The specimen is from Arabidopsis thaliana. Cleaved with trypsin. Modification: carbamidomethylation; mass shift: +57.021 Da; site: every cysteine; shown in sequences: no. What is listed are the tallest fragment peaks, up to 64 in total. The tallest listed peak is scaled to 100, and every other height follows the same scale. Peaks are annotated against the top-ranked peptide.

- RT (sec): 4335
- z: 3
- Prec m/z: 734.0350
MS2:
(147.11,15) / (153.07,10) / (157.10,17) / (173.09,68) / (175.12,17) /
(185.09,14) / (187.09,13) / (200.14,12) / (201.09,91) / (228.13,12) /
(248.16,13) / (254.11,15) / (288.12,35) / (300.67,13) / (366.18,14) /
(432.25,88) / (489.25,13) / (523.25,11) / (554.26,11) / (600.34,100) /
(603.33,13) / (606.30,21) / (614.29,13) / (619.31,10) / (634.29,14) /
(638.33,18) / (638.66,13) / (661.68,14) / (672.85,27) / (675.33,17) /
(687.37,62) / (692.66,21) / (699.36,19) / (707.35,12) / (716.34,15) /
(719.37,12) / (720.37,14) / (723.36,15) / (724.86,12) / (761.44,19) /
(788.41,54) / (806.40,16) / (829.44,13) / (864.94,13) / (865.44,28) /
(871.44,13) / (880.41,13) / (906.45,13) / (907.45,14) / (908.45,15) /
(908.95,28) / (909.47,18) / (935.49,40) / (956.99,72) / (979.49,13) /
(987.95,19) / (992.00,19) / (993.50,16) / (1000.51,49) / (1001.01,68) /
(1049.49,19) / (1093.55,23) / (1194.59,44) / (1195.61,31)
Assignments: 147.11 -> y1; 157.10 -> internal SP-CO; 173.09 -> a2; 185.09 -> internal SP; 201.09 -> b2; 248.16 -> y2; 288.12 -> b3; 300.67 -> y6^2+; 432.25 -> y4; 600.34 -> y6; 606.30 -> internal PSAVNH; 638.33 -> y19^3+; 687.37 -> y7; 788.41 -> y8; 829.44 -> y16^2+; 935.49 -> y9; 956.99 -> y19^2+; 992.00 -> y20-NH3^2+; 1000.51 -> y20^2+; 1001.01 -> y20^2+ iso1; 1093.55 -> y11
Assignment: AESPSAVNHLTSAFTSPAPSTK
Reliability: 99%
Runners-up: none
Molecular formula: C95H150N26O34; Calculated monoisotopic mass: 2199.0808 Da; Mass error: +1.1 ppm; Matched intensity: 56%; Bonds covered: 11 of 21; Observed mass: 2199.083 Da; Stretches of unproven order: A1-E2, P4-A6, V7-T11, S12-A13, P17-A18, P19-S20